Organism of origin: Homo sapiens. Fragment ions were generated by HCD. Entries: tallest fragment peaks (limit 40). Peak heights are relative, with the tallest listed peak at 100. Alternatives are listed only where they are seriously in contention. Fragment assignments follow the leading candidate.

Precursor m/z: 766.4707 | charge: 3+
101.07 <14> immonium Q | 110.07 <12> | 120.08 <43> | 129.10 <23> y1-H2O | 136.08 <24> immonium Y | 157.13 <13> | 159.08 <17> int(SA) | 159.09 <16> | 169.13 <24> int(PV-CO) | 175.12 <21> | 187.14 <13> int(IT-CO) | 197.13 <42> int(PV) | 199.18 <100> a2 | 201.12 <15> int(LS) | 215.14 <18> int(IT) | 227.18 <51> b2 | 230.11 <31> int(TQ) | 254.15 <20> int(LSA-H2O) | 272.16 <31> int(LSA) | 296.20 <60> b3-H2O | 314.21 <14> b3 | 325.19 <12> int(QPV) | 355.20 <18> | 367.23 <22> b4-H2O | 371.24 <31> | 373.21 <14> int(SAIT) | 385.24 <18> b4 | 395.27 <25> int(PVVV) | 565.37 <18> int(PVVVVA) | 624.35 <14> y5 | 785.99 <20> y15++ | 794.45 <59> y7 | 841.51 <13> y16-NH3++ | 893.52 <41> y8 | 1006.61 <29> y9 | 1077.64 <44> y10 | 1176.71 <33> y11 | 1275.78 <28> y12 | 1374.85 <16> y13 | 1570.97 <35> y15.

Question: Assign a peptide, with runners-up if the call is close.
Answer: ILSAITQPVVVVAIVGLYRTGK (confidence 99%)

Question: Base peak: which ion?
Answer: The peak at m/z 199.18 is assigned to a2, which represents the first 2 residues (IL), charge 1+, minus CO.